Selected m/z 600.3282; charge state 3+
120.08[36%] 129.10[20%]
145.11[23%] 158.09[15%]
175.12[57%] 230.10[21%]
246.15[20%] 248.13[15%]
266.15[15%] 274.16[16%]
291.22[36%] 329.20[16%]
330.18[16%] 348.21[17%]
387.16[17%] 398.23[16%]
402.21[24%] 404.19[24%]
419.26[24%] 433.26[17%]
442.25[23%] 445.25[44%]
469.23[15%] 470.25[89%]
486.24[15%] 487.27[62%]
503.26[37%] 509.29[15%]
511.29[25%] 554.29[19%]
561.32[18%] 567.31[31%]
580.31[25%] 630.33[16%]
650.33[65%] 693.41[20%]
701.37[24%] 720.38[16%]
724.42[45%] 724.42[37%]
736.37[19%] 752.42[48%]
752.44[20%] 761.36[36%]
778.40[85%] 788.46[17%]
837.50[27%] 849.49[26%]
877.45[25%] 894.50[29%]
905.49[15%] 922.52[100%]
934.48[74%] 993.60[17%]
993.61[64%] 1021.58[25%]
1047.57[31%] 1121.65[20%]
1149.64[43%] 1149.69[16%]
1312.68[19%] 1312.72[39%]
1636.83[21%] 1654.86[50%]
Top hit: [iTRAQ4plex]-EGRPPAIGVQFVNDR, 0.99
Chemical formula: C76[13C]3H127N24[15N]O23 | Mass error: +1.1 ppm | Explained intensity: 58% | Bond coverage: 10 of 14 | Protein: Pilus assembly protein PilZ (DN052_16185, A0A2W1KKB2) | Location: 80-94 | Species: Acidithiobacillus ferrooxidans | Order taken from the database: G2-R3, P4-A6, N13-D14
Ion assignments:
* 175.12 = y1
* 404.19 = y3
* 503.26 = y4
* 650.33 = y5
* 778.40 = y6
* 877.45 = y7
* 934.48 = y8
* 1047.57 = y9
* 1312.68 = y12
* 274.16 = b1
* 487.27 = b3
* 752.42 = b6
* 433.26 = b7++
* 922.52 = b8
* 1021.58 = b9
* 511.29 = b9++
* 1149.64 = b10
* 158.09 = y1-NH3
* 387.16 = y3-NH3
* 486.24 = y4-NH3
* 761.36 = y6-NH3
* 470.25 = b3-NH3
* 567.31 = b4-NH3
* 905.49 = b8-NH3
* 246.15 = a1
* 724.42 = a6
* 993.60 = a9
* 1121.65 = a10
* 266.15 = internal-PPA
* 120.08 = imm(F)
* 145.11 = cleaved tag

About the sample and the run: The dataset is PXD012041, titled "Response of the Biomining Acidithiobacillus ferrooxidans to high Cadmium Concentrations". Organism of origin: Acidithiobacillus ferrooxidans ATCC 53993. The sample: strain: ATCC 53993; material: cells; itraq mix: control (114), adapted to 100 mM CdSO4 (115), 60 min shock in 75 mM CdSO4 (116). The proteins were cleaved with trypsin. Mass spectrometer: TripleTOF 5600.